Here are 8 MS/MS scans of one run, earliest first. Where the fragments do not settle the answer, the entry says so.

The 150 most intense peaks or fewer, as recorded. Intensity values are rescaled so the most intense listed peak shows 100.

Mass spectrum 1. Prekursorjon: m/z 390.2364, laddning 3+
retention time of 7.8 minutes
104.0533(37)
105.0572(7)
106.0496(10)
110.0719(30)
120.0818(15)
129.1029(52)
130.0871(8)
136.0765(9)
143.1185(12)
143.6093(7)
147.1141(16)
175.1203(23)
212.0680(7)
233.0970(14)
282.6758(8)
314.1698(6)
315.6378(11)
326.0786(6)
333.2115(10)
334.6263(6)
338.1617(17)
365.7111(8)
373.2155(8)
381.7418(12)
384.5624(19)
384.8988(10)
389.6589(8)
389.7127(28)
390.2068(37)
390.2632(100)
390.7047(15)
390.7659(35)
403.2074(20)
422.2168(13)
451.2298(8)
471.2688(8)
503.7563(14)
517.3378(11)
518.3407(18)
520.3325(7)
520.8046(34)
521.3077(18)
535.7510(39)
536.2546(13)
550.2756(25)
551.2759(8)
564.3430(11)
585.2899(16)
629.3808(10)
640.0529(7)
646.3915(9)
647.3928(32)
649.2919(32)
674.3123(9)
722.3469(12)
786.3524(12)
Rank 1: no reliable match
Measured neutral mass: 1167.687 Da

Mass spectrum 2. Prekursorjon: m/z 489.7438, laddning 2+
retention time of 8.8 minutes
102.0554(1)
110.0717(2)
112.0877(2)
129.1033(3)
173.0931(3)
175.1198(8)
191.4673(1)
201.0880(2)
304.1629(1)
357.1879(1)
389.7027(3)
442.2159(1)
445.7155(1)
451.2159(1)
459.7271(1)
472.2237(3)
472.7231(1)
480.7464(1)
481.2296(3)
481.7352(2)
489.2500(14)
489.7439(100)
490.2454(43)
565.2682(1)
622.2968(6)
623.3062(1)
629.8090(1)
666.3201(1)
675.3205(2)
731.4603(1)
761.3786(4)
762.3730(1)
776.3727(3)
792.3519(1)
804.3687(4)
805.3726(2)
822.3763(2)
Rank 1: AERGFNER
P(correct): 0.80
Measured neutral mass: 977.473 Da
Peak identities: 489.7439: parent++, 490.2454: int. ERGF, 175.1198: y_1, 622.2968: y_5, 804.3687: b_7, 761.3786: y_6-NH3, 389.7027: y_6++, 481.2296: parent-NH3++, 776.3727: a_7, 173.0931: a_2, 675.3205: b_6, 805.3726: b_7 isotope, 481.7352: parent-NH3++ isotope, 201.0880: b_2, 112.0877: immonium R-NH3, 357.1879: b_3, 623.3062: y_5 isotope, 102.0554: immonium E, 445.7155: y_7-NH3++, 304.1629: y_2

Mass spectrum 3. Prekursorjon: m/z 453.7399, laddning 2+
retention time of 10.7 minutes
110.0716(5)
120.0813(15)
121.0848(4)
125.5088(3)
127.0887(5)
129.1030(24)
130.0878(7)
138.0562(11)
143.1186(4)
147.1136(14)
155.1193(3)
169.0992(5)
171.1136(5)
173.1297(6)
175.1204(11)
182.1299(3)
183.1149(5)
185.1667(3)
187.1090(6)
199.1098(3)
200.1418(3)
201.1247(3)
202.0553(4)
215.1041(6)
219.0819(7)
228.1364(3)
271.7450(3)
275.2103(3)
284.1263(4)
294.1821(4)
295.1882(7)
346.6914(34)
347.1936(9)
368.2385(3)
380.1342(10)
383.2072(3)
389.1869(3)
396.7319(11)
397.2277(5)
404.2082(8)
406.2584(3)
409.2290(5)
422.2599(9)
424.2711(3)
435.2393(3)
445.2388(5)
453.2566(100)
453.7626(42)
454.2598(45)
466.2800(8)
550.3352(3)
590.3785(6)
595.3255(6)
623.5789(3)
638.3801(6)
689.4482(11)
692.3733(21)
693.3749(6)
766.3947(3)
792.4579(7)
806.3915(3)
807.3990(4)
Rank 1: VDPEKYR
P(correct): 0.85
Theoretical neutral mass: 905.4607 Da; Cleavages seen: 5 of 6; Measured neutral mass: 905.465 Da
Peak identities: 346.6914: y_5++, 692.3733: y_5, 175.1204: y_1, 347.1936: y_5++ isotope, 466.2800: y_3, 404.2082: y_6++, 693.3749: y_5 isotope, 187.1090: a_2, 215.1041: b_2, 595.3255: y_4, 807.3990: y_6

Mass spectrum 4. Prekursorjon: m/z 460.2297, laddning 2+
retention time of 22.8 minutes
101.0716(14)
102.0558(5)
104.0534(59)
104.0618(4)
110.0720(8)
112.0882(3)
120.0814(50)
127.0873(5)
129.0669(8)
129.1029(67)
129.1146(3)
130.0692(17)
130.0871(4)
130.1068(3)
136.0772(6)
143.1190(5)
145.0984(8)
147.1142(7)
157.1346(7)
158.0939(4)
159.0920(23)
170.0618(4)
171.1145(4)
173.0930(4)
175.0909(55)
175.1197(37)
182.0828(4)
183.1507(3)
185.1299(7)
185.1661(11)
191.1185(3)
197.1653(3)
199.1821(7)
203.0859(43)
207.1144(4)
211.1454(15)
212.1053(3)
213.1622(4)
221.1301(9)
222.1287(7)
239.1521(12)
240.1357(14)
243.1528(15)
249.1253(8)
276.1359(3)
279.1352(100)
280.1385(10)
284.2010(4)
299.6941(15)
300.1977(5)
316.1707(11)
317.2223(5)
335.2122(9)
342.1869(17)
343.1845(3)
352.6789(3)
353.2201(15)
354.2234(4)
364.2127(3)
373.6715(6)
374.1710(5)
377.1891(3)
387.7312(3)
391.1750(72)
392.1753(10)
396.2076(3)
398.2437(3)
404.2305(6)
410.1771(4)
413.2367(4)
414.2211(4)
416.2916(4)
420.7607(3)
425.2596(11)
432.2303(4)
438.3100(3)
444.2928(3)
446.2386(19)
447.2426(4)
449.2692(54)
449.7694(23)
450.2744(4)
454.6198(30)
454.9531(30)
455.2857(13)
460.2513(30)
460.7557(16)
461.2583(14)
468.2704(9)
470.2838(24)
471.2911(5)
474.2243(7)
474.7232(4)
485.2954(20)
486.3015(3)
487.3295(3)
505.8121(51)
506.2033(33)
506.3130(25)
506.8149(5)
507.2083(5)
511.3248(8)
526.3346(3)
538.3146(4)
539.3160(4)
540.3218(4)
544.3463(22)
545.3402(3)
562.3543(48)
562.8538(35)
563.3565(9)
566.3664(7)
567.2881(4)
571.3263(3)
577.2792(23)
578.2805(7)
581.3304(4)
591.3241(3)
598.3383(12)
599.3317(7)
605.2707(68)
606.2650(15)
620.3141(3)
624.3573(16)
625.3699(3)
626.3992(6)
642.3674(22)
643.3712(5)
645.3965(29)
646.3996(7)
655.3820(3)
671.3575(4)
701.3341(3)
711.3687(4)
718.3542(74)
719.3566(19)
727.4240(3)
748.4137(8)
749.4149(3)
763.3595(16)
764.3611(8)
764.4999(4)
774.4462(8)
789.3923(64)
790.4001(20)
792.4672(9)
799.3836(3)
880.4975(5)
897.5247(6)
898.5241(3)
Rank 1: GVWMEAAR
P(correct): 0.65
Measured neutral mass: 918.445 Da
Peak identities: 129.1029: a_2, 104.0534: immonium M, 175.1197: y_1, 159.0920: immonium W, 577.2792: y_5, 446.2386: y_4, 763.3595: y_6, 764.3611: y_6 isotope, 578.2805: y_5 isotope, 474.2243: b_4, 373.6715: y_6-NH3++, 102.0558: immonium E, 374.1710: y_6-NH3++ isotope, 158.0939: y_1-NH3, 447.2426: y_4 isotope, 129.1146: immonium R, 112.0882: immonium R-NH3

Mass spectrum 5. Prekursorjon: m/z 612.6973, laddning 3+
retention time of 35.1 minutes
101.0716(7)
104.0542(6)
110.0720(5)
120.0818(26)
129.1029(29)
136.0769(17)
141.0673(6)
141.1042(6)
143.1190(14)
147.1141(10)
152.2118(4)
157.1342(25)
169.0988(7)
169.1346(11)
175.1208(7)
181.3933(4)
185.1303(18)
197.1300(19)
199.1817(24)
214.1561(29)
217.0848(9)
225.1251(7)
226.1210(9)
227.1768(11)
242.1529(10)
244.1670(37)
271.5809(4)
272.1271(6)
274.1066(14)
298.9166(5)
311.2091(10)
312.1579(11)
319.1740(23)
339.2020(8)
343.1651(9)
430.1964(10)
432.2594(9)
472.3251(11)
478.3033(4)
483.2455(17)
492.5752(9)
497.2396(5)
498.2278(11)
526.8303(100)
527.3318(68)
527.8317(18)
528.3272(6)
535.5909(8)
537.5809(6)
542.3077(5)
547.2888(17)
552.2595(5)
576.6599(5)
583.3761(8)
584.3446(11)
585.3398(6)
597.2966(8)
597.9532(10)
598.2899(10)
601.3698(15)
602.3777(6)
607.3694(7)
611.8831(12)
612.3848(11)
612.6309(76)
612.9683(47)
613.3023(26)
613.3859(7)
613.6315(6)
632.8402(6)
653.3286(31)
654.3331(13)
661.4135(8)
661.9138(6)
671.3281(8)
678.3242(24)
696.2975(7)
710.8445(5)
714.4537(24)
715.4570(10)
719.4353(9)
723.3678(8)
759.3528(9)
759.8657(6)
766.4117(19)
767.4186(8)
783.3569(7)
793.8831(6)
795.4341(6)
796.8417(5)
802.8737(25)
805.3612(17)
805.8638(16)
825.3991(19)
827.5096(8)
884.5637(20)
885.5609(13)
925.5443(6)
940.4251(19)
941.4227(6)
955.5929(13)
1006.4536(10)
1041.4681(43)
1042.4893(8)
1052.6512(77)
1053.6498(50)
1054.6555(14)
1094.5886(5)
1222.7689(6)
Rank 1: no peptide assigned
Measured neutral mass: 1835.070 Da
Some peaks fit a peptide that may have been co-isolated: ALTDFMDISGR (2+), giving 175.1208: y_1, 185.1303: b_2, 319.1740: y_3, 432.2594: y_4, 678.3242: y_6, 940.4251: y_8, 1041.4681: y_9

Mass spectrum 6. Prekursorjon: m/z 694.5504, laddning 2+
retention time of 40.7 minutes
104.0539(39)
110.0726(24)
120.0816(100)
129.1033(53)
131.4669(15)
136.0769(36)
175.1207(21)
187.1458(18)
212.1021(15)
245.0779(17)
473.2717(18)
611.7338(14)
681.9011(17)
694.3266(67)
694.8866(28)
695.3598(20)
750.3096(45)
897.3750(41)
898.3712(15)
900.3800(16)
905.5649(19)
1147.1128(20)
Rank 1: no reliable match
Measured neutral mass: 1387.086 Da

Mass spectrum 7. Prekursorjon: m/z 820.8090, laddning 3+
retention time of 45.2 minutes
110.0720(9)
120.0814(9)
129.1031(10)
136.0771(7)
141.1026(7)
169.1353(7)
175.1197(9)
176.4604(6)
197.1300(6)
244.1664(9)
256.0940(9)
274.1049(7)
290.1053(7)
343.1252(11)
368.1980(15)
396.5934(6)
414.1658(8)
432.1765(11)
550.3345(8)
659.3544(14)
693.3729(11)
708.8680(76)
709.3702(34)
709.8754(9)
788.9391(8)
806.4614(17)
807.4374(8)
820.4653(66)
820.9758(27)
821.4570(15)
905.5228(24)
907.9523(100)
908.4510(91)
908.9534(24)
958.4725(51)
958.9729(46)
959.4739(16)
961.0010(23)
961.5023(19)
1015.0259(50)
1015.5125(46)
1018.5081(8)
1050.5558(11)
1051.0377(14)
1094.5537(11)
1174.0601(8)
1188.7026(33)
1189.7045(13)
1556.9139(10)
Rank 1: LHALSGNLVPAAQPDLSILYVLR
P(correct): 0.90
Theoretical neutral mass: 2459.3900 Da; Cleavages seen: 6 of 22; Measured neutral mass: 2459.405 Da
Peak identities: 1188.7026: y_10, 905.5228: b_9, 806.4614: b_8, 1189.7045: y_10 isotope, 693.3729: b_7, 110.0720: immonium H, 175.1197: y_1, 550.3345: y_4, 136.0771: immonium Y

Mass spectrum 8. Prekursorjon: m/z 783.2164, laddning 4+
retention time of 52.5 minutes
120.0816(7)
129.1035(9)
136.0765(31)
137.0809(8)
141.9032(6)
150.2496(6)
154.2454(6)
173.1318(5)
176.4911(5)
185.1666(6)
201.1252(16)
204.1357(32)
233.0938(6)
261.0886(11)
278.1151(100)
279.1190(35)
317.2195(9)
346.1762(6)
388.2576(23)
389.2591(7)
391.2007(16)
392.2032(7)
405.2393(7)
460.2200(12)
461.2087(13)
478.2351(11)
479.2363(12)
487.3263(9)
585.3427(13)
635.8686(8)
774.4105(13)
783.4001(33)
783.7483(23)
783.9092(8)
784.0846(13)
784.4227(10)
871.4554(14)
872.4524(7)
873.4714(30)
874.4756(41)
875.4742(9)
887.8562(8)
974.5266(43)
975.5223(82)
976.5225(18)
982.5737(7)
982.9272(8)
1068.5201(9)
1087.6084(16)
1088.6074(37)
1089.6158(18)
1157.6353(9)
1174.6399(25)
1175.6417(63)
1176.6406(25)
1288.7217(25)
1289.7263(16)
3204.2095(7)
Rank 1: none found
Measured neutral mass: 3128.836 Da
Some peaks fit a peptide that may have been co-isolated: YNLSLTGDDVVALGK (2+), giving 204.1357: y_2, 278.1151: b_2, 317.2195: y_3, 388.2576: y_4, 391.2007: b_3, 487.3263: y_5, 873.4714: y_9

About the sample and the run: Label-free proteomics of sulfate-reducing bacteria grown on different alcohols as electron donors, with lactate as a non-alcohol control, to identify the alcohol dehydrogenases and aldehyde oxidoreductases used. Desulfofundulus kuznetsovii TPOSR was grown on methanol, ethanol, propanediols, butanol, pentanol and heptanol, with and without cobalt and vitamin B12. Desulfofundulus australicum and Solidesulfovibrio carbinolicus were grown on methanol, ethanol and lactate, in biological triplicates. Mid-exponential cells pelleted, sonicated, reduced (DTT), urea-denatured, acrylamide-alkylated, protein aggregation capture on magnetic beads, on-bead trypsin digestion, C8 cleanup; label-free nLC-MS/MS on Orbitrap Exploris 480. Recorded for this sample: material: cells; genotype: wild type; treatment: electron donor: methanol; dose: 20 mM; medium: sulfate basal medium with cobalt and vitamin B12; time: mid-exponential phase. Digested with trypsin. Spectra from Orbitrap Exploris 480, fragmentation method HCD.